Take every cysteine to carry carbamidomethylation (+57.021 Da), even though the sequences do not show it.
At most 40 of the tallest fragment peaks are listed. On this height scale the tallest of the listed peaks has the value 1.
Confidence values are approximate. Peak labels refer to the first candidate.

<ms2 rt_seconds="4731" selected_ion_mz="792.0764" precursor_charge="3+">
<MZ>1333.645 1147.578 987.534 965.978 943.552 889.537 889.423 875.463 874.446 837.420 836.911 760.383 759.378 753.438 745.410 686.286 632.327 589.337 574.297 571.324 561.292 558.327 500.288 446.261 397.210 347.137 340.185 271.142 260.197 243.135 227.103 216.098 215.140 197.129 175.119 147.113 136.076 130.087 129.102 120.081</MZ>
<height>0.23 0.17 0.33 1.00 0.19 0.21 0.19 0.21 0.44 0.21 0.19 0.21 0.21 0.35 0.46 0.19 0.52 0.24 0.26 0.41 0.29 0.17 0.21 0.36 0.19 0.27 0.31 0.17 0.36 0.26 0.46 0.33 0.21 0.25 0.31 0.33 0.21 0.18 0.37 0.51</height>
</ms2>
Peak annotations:
- 120.081: immonium F
- 129.102: y1-H2O
- 130.087: y1-NH3
- 147.113: y1
- 215.140: EL-CO internal
- 227.103: PE internal
- 243.135: EL internal
- 260.197: y2
- 340.185: IPE internal
- 397.210: PELG internal
- 446.261: y4
- 561.292: y5
- 571.324: b6-H2O
- 574.297: y10++
- 589.337: b6
- 632.327: y6
- 686.286: PELGEC internal
- 745.410: y7
- 836.911: y15++
- 837.420: y15++ isotope
- 874.446: y8
- 987.534: y9
- 1147.578: y10
- 1333.645: y12
Interpretation: FGIASIIPELGECLEIADGEIK - 0.99
Chemical formula: C106H172N24O35S | Theoretical neutral mass: 2373.2138 Da | Matched intensity: 62% | Cleavages seen: 12 of 21 | Protein match: MBL fold metallo-hydrolase (GQ588_07485, A0A857DGP1) | Position in protein: 460-481 | Protein's organism: Dehalobacter restrictus | Precursor neutral mass: 2373.207 Da | Residues the ladder does not order: F1-I6, P8-L10, G11-E12, G19-E20

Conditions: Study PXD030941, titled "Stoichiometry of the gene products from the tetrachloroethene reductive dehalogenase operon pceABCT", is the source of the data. Species: Dehalobacter restrictus. Proteolysis was carried out with trypsin. Run on Orbitrap Exploris 480, fragmented with HCD.